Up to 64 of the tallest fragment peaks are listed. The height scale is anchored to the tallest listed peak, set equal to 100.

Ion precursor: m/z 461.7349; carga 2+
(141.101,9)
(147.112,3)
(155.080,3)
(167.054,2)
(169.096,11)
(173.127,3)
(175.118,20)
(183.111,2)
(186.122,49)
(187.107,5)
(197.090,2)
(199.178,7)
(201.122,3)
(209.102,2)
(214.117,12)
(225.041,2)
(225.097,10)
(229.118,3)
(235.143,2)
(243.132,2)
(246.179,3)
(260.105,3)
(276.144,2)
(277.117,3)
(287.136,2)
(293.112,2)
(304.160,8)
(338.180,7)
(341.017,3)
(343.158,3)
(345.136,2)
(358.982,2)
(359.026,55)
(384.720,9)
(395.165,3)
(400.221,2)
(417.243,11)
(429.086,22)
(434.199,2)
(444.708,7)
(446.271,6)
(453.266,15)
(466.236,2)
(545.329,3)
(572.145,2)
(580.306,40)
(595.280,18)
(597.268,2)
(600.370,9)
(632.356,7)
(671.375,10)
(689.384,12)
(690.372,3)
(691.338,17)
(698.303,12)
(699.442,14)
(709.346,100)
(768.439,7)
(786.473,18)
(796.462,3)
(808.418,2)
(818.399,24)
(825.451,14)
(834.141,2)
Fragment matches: 175.118 [y1], 186.122 [a2], 197.090 [b2-17], 201.122 [internal-VE-28], 214.117 [b2], 229.118 [internal-VE], 243.132 [internal-IE], 287.136 [y2-17], 293.112 [internal-EY], 304.160 [y2], 343.158 [b3], 400.221 [y3-17], 417.243 [y3], 580.306 [y4], 691.338 [y5-18], 709.346 [y5], 808.418 [y6]
Best hit: NVEYIER
Conf.: 99%
Modified residues: none
Molecular formula: C40H63N11O14
Monoisotopic mass: 921.4556 Da
Precursor mass error: -0.4 ppm
Protein match: Zinc finger Ran-binding domain-containing protein 2 (ZRANB2, O95218)
Termini: one end was not made by the enzyme

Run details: Sample organism: Homo sapiens. The study develops a BioID proximity-labelling design for endogenous p53 in which a T2A-BirA* module is knocked into the TP53 locus and a base editor converts T2A cleavage into a p53-BirA* fusion, giving isogenic control and bait populations. Endogenous-design samples are compared with forced overexpression of p53-BirA* and parental controls by label-free quantification after doxorubicin treatment, in biological triplicate. The protease here was trypsin. MS/MS acquired on Q Exactive. Fragments with a clear isotope pattern were recalculated as singly charged ions.